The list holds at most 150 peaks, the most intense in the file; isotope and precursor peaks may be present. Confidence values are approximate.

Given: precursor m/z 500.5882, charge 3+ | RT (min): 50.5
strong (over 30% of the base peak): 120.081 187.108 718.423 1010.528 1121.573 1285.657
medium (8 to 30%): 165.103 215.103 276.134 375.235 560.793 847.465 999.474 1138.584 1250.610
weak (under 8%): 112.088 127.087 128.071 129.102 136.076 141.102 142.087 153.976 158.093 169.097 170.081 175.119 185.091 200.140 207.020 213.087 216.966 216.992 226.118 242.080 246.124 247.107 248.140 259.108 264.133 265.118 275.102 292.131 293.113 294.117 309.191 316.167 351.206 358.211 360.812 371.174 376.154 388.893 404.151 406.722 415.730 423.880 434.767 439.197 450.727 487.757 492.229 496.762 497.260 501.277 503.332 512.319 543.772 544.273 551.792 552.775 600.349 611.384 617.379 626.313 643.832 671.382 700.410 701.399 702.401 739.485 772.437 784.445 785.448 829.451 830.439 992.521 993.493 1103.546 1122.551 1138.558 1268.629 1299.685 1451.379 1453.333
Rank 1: DVFQYETNKVTR
Probability correct: 0.99
Theoretical neutral mass: 1498.7416 Da
Intensity explained: 71%
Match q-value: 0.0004
Protein match: P2X purinoceptor 7 (P2RX7, Q99572)
Position in protein: 9-20
Neutral mass: 1498.743 Da
Marked peaks: 112.088 (R-NH3 immonium), 120.081 (F immonium), 136.076 (Y immonium), 158.093 (y1-NH3), 175.119 (y1), 187.108 (a2), 215.103 (b2), 248.140 (FQ-CO internal), 264.133 (QY-CO internal), 265.118 (YE-CO internal), 275.102 (YE-H2O internal), 276.134 (FQ internal), 292.131 (QY internal), 293.113 (YE internal), 294.117 (YE internal iso1), 309.191 (y5^2), 358.211 (y3-NH3), 375.235 (y3), 439.197 (FQY internal), 496.762 (y8-H2O^2), 497.260 (y8-NH3^2), 503.332 (y4), 560.793 (y9-H2O^2), 600.349 (y5-NH3), 617.379 (y5), 700.410 (y6-H2O), 701.399 (y6-NH3), 702.401 (y6-NH3 iso1), 718.423 (y6), 829.451 (y7-H2O), 830.439 (y7-NH3), 847.465 (y7), 992.521 (y8-H2O), 1010.528 (y8), 1138.584 (y9), 1268.629 (y10-NH3), 1285.657 (y10)

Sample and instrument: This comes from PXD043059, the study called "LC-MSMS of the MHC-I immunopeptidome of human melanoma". The analysed material came from Homo sapiens. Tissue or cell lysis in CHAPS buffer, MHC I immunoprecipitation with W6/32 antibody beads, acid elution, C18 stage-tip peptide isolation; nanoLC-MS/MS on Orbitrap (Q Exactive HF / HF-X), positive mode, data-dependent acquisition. Keep in mind that nobody digested this sample with a protease before measuring it.